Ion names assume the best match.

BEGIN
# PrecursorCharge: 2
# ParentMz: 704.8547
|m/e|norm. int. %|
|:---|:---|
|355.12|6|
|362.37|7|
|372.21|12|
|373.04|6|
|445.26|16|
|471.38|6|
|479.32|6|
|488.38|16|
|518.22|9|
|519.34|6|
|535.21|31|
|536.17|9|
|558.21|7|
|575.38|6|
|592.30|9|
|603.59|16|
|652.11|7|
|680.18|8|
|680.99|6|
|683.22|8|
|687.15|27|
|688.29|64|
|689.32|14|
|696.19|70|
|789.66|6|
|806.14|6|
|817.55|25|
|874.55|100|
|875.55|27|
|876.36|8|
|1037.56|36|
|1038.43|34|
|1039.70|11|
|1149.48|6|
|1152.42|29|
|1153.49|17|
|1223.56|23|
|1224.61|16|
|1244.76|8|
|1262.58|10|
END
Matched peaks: 488.38 (y4+) | 817.55 (y7+) | 874.55 (y8+) | 1037.56 (y9+) | 1223.56 (y11+) | 372.21 (b4+) | 535.21 (b5+) | 592.30 (b6+) | 1149.48 (b11+) | 1262.58 (b12+) | 471.38 (y4-NH3+) | 355.12 (b4-NH3+) | 518.22 (b5-NH3+) | 575.38 (b6-NH3+) | 688.29 (b7-NH3+) | 1244.76 (b12-H2O+) | 603.59 (y11-H2O++ or y5+) | 696.19 (precursor-H2O++) | 536.17 (b5+ 13C) | 689.32 (b7-NH3+ 13C) | 875.55 (y8+ 13C) | 1224.61 (y11+ 13C)
Proposed peptide: ANADYGITDDLLK [99%]
Mods: none
Calculated mass: 1407.6882 Da
Bond coverage: 7 of 12
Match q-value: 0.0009
Source protein: FAD/NAD(P)-binding domain-containing protein (M408DRAFT_151922, A0A0C3B8Y2)
Residues: 206-218
Species: Serendipita vermifera
Precursor neutral mass: 1407.695 Da

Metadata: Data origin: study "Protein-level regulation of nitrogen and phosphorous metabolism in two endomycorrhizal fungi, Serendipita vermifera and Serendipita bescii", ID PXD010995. Sample source (organism): Serendipita vermifera MAFF 305830. The sample: method: 2D LC-MS/MS, LTQ Orbitrap. Digested with trypsin. Fragment tolerance: 0.5 m/z.